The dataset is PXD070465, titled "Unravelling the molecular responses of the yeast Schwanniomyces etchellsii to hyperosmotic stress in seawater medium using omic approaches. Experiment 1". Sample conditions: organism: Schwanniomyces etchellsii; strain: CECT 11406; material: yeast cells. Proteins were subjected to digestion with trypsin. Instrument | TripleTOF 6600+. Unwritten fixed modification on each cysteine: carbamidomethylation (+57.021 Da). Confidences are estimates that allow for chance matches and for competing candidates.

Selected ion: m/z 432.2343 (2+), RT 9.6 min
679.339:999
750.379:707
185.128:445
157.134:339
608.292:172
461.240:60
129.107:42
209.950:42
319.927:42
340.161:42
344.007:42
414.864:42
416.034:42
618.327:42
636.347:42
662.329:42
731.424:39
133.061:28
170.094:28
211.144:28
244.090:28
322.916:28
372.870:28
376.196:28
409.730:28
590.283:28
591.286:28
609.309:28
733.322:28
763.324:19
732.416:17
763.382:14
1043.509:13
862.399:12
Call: IAAFKAEN (0.99)
Calculated monoisotopic mass: 862.4549 Da
Precursor mass error: -0.9 ppm
Explained intensity: 73%
Bond coverage: 4 of 7
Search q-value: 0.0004
Measured neutral mass: 862.454 Da
Order not fixed by the main ion series: A3-F4, K5-E7
Matched peaks:
- y1, 133.06
- a2, 157.13
- b2, 185.13
- y2-H2O, 244.09
- y4, 461.24
- y6, 679.34
- y7, 750.38